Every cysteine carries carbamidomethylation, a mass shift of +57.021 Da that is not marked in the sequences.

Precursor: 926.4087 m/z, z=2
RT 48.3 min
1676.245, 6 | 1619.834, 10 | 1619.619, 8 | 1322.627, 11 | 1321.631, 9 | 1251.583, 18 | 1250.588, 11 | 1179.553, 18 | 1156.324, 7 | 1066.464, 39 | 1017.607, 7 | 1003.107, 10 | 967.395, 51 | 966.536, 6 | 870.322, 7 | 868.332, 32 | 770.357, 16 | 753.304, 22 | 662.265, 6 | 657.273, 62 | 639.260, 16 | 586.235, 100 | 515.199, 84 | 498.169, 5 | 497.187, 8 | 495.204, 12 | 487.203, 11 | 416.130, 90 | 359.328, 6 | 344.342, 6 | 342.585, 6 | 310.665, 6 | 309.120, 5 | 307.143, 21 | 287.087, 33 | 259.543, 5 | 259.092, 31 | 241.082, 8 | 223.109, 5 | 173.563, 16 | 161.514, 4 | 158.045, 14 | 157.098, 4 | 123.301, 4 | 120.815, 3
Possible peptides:
- [+42.0106]-DDDTAVLVIDNGSGMCK | fairly high, 85%
Modifications: acetylation on the N-terminus | Formula: C74H122N20O31S2 | Calculated monoisotopic mass: 1850.8026 Da | Intensity explained: 14% | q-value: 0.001 | Precursor neutral mass: 1850.803 Da | Stretches of unproven order: D2-I9, G12-S13, G14-M15, C16-K17
Peak assignments: y2 = 307.143 | y4 = 495.204 | y6 = 639.260 | y7 = 753.304 | y8 = 868.332 | b1 = 158.045

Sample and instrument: The enzyme used for digestion was trypsin. MS/MS acquired on Orbitrap Fusion.